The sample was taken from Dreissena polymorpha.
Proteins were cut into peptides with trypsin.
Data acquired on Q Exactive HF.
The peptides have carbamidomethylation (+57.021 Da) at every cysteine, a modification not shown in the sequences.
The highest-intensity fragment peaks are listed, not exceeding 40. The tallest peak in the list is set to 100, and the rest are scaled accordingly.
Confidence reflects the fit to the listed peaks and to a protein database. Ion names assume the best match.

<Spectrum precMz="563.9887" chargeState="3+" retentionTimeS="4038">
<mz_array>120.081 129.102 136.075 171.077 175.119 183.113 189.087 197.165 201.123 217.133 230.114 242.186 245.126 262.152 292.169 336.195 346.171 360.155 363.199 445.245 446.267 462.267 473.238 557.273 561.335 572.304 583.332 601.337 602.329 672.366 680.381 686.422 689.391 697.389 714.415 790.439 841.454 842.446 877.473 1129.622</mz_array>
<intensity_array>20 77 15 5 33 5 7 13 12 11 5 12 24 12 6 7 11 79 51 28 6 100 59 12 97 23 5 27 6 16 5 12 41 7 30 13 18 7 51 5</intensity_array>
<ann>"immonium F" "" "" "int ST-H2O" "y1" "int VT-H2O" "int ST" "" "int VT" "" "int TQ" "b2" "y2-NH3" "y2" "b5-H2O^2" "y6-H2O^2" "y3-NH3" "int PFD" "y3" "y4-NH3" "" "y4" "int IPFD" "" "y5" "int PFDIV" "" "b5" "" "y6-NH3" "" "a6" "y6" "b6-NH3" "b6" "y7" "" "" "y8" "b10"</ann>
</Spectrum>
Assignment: KIPFDIVSTQVVTSR, confident, 99%
Chemical formula: C76H128N20O23
Monoisotopic mass: 1688.9461 Da
Precursor mass error: -1.1 ppm
Share of listed intensity explained: 82%
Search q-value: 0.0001
Protein: proteasome endopeptidase complex (DPMN_149697, A0A9D4J2N7)
Location: 209-223
Organism: Dreissena polymorpha